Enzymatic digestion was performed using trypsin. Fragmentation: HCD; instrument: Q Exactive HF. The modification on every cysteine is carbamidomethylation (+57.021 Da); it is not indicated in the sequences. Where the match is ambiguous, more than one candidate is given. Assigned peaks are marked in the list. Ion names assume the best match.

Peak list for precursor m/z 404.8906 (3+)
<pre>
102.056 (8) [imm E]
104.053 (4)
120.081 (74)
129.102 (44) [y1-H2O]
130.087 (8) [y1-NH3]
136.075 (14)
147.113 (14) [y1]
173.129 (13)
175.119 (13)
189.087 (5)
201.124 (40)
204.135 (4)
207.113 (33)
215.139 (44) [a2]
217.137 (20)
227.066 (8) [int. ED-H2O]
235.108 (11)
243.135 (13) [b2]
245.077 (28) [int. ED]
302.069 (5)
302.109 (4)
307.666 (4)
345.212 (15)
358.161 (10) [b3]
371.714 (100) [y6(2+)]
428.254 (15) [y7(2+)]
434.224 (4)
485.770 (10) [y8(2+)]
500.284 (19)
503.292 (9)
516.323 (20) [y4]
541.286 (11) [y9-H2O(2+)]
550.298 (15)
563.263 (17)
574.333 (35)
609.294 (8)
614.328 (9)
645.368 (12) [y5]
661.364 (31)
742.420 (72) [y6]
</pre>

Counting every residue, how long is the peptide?
It has 10 residues.

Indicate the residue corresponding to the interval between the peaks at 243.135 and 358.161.
The spacing comes out at 115.026. That corresponds to aspartate (D), residue mass 115.027.

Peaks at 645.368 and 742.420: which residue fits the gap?
That is a gap of 97.052, so it matches proline (P) (residue mass 97.053).

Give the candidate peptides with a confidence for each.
{"LEDLPENVRK": "firm"}

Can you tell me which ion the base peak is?
m/z 371.714 is labelled y6(2+), which refers to the last 6 residues (PENVRK), charge 2+.

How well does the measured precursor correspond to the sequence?
A theoretical m/z of 404.8909 puts the error at -0.8 ppm.

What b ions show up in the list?
b2 and b3.